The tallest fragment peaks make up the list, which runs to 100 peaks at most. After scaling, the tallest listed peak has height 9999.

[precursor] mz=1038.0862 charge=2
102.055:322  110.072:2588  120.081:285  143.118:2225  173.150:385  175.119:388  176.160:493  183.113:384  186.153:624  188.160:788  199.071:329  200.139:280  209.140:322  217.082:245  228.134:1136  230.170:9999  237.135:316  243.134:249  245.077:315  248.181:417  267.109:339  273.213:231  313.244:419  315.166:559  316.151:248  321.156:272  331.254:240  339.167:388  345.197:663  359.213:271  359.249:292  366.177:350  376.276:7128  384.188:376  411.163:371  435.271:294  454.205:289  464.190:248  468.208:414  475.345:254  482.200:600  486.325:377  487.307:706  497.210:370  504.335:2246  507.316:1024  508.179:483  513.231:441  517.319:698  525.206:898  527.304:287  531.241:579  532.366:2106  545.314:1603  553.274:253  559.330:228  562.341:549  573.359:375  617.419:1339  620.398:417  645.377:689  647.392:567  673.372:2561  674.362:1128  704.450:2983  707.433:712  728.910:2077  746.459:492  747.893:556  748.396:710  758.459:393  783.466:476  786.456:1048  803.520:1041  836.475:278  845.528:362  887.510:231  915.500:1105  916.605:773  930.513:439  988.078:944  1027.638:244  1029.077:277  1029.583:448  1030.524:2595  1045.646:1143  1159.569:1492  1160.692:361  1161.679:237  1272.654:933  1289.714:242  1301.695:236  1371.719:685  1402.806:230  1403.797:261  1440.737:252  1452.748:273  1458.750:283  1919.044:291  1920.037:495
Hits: {"(tmt)-SK(succ)QLEDELVSLQK(tmt)": "90%"}
Modified residues: a TMT 6/10/11-plex tag on the N-terminus, succinylation on K2 and a TMT 6/10/11-plex tag on K13
Chemical formula: C85[13C]8H157N19[15N]2O31
Calculated monoisotopic mass: 2074.1563 Da
Error: +0.7 ppm
Share of listed intensity explained: 56%
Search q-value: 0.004
Observed mass: 2074.158 Da
What each peak is:
Imm-E 102.055
ED-CO internal 217.082
intact tag 230.170
LE internal 243.134
ED internal 245.077
y1-NH3+ 359.249
y1+ 376.276
y2-H2O+ 486.325
y2-NH3+ 487.307
y2+ 504.335
a2+ 517.319
b2-H2O+ 527.304
b2+ 545.314
y3+ 617.419
a3+ 645.377
b3+ 673.372
y4+ 704.450
a4+ 758.459
b4+ 786.456
y5+ 803.520
a5+ 887.510
b5+ 915.500
y6+ 916.605
y7-H2O+ 1027.638
p-H2O++ 1029.077
p-H2O++ iso1 1029.583
b6+ 1030.524
y7+ 1045.646
b7+ 1159.569
b8+ 1272.654
y9+ 1289.714
b9+ 1371.719
y10+ 1402.806
b10-H2O+ 1440.737
b10+ 1458.750

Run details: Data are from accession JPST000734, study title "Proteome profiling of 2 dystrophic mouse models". Sample source (organism): Mus musculus. Experimental condition: strain: C57BL/6 background; material: tibialis anterior muscle; health: mixed: healthy and Duchenne muscular dystrophy models; time: 80 weeks of age; multiplexed genotypes: wild type, mdx, mdx52 (3 mice each); fraction: IEF fraction 22. The proteins had been digested by trypsin. Instrument = Q Exactive; fragmentation = HCD.